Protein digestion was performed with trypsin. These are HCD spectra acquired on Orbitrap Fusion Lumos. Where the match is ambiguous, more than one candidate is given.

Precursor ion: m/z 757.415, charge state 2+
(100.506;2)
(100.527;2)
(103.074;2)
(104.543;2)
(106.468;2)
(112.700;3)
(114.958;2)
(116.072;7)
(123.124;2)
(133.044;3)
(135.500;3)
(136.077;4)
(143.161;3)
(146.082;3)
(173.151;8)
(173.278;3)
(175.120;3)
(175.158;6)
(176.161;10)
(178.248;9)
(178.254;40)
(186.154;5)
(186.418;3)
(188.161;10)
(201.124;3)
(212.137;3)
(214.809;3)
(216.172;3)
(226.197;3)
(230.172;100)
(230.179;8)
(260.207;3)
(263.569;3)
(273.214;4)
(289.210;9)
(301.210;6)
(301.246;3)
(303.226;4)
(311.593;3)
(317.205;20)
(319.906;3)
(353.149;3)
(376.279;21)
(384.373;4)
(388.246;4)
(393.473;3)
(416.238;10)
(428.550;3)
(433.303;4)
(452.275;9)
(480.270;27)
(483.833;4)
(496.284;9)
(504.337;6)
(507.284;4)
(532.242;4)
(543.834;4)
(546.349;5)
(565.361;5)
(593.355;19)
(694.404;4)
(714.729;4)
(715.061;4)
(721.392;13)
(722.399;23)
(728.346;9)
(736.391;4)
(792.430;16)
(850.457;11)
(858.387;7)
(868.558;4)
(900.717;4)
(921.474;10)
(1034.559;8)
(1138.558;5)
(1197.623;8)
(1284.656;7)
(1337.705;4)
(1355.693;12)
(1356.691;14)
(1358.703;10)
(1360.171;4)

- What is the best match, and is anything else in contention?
  1. (+229.16)-SYLEAGC(+57.02)QK(+229.16): 99%

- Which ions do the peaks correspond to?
  376.279	y1
504.337	y2
721.392	y4
792.430	y5
921.474	y6
1034.559	y7
1197.623	y8
317.205	b1
480.270	b2
593.355	b3
722.399	b4
850.457	b6
1138.558	b8
289.210	a1
452.275	a2
565.361	a3
694.404	a4
133.044	immonium C(cam)
136.077	immonium Y
230.172	whole tag

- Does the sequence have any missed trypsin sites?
  No missed cleavages.

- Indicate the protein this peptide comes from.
  5-carboxymethyl-2-hydroxymuconate Delta-isomerase (Dhaf_3056, B8G018), residues 28 to 36.